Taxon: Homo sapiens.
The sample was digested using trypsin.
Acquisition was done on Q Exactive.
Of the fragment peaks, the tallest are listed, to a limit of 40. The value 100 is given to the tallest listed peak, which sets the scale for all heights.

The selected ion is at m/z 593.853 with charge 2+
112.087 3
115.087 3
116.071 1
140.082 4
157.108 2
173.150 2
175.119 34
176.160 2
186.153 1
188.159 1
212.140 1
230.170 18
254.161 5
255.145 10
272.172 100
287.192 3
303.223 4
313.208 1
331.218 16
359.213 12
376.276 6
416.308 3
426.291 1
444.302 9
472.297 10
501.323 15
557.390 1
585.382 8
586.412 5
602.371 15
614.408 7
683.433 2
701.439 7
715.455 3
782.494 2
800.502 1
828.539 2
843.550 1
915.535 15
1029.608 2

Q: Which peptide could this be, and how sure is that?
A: (tmt)-TIGISVDPR (confident)

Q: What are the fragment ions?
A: 272.17 is y_2, 175.12 is y_1, 230.17 is tag ion, 331.22 is b_1, 915.54 is b_7, 501.32 is b_3, 255.15 is y_2-NH3, 444.30 is b_2, 701.44 is b_5, 614.41 is b_4, 254.16 is y_2-H2O, 586.41 is a_4, 303.22 is a_1, 416.31 is a_2, 112.09 is immonium R-NH3, 683.43 is b_5-H2O, 157.11 is y_1-H2O, 782.49 is b_6-H2O, 426.29 is b_2-H2O, 800.50 is b_6

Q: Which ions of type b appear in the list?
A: b1, b2, b3, b4, b5, b6 and b7.

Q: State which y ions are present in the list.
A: y1 and y2.

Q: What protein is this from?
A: Large ribosomal subunit protein eL13 (RPL13, P26373), residues 93 to 101.